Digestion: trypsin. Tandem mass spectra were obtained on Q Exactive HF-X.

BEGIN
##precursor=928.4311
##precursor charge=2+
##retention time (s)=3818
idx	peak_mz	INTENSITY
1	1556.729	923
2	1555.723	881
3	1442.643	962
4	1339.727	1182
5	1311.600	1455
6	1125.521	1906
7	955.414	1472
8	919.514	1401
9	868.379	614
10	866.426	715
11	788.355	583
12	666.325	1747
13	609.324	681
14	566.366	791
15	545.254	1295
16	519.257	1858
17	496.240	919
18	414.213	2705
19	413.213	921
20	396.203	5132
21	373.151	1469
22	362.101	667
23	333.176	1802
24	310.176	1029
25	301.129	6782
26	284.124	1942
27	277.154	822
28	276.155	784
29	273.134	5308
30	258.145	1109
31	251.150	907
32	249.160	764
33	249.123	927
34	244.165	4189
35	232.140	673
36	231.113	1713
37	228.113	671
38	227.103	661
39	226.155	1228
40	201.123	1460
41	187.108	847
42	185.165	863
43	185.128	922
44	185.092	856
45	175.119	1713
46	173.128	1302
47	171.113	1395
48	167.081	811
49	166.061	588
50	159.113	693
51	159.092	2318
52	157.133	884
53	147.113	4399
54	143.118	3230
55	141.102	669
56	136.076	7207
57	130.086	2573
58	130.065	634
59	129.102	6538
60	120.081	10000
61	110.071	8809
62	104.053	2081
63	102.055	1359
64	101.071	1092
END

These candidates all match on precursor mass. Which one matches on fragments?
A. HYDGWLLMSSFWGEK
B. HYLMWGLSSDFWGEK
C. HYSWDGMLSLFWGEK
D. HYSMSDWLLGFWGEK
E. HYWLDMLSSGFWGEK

Candidate B, HYLMWGLSSDFWGEK. Match counts for b and y ions: 7 for A, 15 for B, 8 for C, 7 for D and 7 for E.

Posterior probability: 99%
Fragment assignments: E immonium at 102.055; M immonium at 104.053; H immonium at 110.071; F immonium at 120.081; y(1)-H2O at 129.102; y(1)-NH3 at 130.086; Y immonium at 136.076; internal GL-CO at 143.118; y(1) at 147.113; W immonium at 159.092; internal GL at 171.113; internal LS-CO at 173.128; internal LS at 201.123; internal YL-CO at 249.160; y(2)-H2O at 258.145; a(2) at 273.134; y(2) at 276.155; internal YL at 277.154; b(2) at 301.129; y(3) at 333.176; internal WGE at 373.151; b(3)-H2O at 396.203; b(3) at 414.213; y(4) at 519.257; b(4) at 545.254; y(5) at 666.325; b(6) at 788.355; y(7) at 868.379; y(8) at 955.414; y(10) at 1125.521; y(11) at 1311.600; y(12) at 1442.643; y(13) at 1555.723; y(13) iso1 at 1556.729